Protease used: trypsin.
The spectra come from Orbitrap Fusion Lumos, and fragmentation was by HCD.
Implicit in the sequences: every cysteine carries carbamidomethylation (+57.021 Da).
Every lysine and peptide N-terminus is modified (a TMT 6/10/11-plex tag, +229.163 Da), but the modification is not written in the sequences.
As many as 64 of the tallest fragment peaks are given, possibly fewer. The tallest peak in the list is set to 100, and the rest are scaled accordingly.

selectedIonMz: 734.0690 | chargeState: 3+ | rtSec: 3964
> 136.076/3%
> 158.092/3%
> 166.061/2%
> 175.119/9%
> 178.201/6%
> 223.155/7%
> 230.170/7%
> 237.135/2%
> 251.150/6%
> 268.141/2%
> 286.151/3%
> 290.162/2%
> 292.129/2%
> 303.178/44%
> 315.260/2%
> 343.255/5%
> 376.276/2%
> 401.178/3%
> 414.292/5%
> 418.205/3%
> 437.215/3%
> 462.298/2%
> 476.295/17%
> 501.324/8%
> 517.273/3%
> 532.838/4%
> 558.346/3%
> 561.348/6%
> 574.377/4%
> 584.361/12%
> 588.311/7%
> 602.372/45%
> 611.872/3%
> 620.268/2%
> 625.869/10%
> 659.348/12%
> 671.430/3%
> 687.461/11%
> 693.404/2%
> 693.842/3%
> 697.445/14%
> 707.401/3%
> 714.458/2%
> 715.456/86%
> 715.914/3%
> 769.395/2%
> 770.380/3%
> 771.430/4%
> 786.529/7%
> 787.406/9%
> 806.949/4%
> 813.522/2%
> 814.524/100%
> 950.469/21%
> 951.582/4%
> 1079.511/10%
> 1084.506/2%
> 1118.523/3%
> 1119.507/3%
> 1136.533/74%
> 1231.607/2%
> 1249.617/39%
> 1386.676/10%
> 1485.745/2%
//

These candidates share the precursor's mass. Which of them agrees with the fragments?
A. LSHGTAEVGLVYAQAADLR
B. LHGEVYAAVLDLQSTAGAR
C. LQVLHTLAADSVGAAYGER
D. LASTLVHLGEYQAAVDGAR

Choose D, LASTLVHLGEYQAAVDGAR.

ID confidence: high, 99%
Fragment assignments: b6 (814.524) | b5 (715.456) | y11 (1136.533) | b4 (602.372) | y3 (303.178) | y12 (1249.617) | y9 (950.469) | b7(2+) (476.295) | b5-H2O (697.445) | b4-H2O (584.361) | y7 (659.348) | a5 (687.461) | y13 (1386.676) | b10(2+) (625.869) | y10 (1079.511) | y8 (787.406) | y1 (175.119) | b3 (501.324) | a6 (786.529) | cleaved tag (230.170) | y6 (588.311) | internal HL-CO (223.155) | b9(2+) (561.348) | internal HL (251.150) | b2 (414.292) | b1 (343.255) | a4 (574.377) | b8(2+) (532.838) | b7 (951.582) | b12(2+) (771.430) | b13(2+) (806.949) | y13(2+) (693.842) | y8-NH3 (770.380) | y11-H2O (1118.523) | y11-NH3 (1119.507) | y1-NH3 (158.092) | y4 (418.205) | b11(2+) (707.401) | y5 (517.273) | Imm-Y (136.076) | y4-NH3 (401.178) | internal HLGE (437.215) | y3-NH3 (286.151) | a1 (315.260) | internal YQ (292.129) | internal VH (237.135) | y14 (1485.745) | y12-H2O (1231.607) | y8-H2O (769.395)